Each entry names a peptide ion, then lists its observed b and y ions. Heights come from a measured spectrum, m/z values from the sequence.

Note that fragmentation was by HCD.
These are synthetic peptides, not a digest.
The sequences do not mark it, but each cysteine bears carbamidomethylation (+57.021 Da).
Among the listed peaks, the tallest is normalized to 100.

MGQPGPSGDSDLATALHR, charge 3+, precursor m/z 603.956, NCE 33
175.1190	11	y1
189.0692	8	b2
248.6532	2	y4^2+
299.1770	5	y5^2+
312.1779	10	y2
317.1278	21	b3
334.6956	3	y6^2+
391.2376	1	y7^2+
425.2619	10	y3
471.2020	1	b5
496.2990	14	y4
578.2913	4	y11^2+
597.3467	28	y5
621.8073	4	y12^2+
668.3839	26	y6
670.3337	33	y13^2+
698.8444	21	y14^2+
747.3708	100	y15^2+
781.4679	13	y7
896.4948	7	y8
983.5269	12	y9
1029.3942	3	b11
1098.5538	5	y10
1155.5753	10	y11
1242.6073	8	y12
1339.6600	2	y13
1396.6815	3	y14

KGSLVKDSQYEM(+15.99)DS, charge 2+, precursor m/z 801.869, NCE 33
106.0499	6	y1
186.1237	23	b2
221.0768	29	y2
273.1557	18	b3
368.1122	90	y3
386.2398	43	b4
408.2347	4	b8^2+
472.2640	5	b9^2+
485.3082	100	b5
497.1548	17	y4
553.7957	9	b10^2+
613.4032	48	b6
618.3170	51	b11^2+
660.2181	15	y5
691.8347	23	b12^2+
728.4301	36	b7
749.3481	54	b13^2+
815.4622	20	b8
943.5208	58	b9
1106.5841	70	b10
1118.4307	25	y9
1235.6266	58	b11
1330.5831	4	y11
1474.6366	6	y13

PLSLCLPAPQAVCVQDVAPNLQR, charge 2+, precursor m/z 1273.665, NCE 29
175.1190	14	y1
211.1441	9	b2
298.1761	30	b3
303.1775	10	y2
411.2602	22	b4
416.2616	4	y3
530.3045	2	y4
571.2908	57	b5
627.3573	98	y5
684.3749	80	b6
698.3944	56	y6
781.4277	9	b7
797.4628	29	y7
847.9358	21	y15^2+
852.4648	49	b8
883.4543	2	y16^2+
912.4897	19	y8
931.9807	27	y17^2+
988.5228	14	y18^2+
1040.5483	18	y9
1068.5381	6	y19^2+
1077.5762	6	b10
1139.6167	9	y10
1148.6133	7	b11
1168.5961	1	y21^2+
1247.6816	12	b12
1299.6473	39	y11
1398.7158	15	y12
1407.7123	2	b13
1469.7529	14	y13
1506.7808	3	b14
1597.8115	3	y14
1634.8394	2	b15
1694.8643	65	y15
1749.8662	3	b16
1765.9014	6	y16
1848.9347	4	b17
1862.9541	100	y17
1919.9718	6	b18
1976.0382	7	y18